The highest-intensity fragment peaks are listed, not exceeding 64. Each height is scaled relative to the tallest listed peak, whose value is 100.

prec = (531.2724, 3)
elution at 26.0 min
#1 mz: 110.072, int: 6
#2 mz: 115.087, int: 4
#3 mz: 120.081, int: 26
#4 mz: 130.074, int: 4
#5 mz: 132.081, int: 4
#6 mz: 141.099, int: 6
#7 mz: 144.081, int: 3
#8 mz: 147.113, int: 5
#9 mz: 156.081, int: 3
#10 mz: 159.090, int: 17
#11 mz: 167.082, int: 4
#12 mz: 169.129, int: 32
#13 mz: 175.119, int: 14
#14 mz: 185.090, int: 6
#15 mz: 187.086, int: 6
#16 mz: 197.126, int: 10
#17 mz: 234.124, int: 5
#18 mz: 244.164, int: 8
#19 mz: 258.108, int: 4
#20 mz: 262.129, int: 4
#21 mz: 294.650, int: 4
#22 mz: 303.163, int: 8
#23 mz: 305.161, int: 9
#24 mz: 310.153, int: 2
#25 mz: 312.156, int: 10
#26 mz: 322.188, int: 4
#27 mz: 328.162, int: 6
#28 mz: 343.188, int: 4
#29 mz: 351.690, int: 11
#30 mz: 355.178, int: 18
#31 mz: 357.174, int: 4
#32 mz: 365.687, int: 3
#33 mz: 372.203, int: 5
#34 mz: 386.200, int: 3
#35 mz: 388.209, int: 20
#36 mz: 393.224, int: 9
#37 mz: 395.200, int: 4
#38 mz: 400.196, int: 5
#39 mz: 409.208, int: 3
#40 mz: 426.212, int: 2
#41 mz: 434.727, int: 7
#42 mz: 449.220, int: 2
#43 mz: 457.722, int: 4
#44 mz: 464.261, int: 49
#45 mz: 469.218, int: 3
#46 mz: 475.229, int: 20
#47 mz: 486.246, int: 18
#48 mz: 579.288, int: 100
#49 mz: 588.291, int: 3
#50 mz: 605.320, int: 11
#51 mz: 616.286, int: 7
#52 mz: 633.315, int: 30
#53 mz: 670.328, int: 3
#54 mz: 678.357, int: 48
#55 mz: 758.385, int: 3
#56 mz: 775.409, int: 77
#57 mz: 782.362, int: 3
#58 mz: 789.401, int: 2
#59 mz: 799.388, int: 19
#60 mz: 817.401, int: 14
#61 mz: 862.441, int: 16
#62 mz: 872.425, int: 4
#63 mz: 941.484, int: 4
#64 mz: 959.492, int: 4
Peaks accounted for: y1 (175.119) | y2 (322.188) | y3 (393.224) | y4 (464.261) | y5 (579.288) | y6 (678.357) | y7 (775.409) | y7++ (388.209) | y8 (862.441) | y9 (959.492) | b2 (372.203) | b3 (486.246) | b4 (633.315) | b5++ (365.687) | b6 (817.401) | y2-NH3 (305.161) | y7-NH3 (758.385) | y9-H2O (941.484) | b2-NH3 (355.178) | b3-NH3 (469.218) | b4-NH3 (616.286) | b5-NH3++ (357.174) | b6-H2O (799.388) | b6-H2O++ (400.196) | b7-NH3++ (449.220) | a4 (605.320) | a6 (789.401) | PS-H2O internal (167.082) | PS internal (185.090) | PV internal (197.126) | DAA internal (258.108) | PVD internal (312.156) | Imm-F (120.081) | Imm-W (159.090)
First choice: WK(cam)NFPSPVDAAFR
ID confidence: 0.60
Alternatives: (cam)-WKNFPSPVDAAFR (prob. 0.15); something else (prob. 0.25)

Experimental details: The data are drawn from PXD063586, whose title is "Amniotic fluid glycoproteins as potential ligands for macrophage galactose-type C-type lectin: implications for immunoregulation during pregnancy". The sample was taken from Homo sapiens. Conditions of this sample: material: amniotic fluid. Enzyme: trypsin. Instrument: Orbitrap Exploris 480.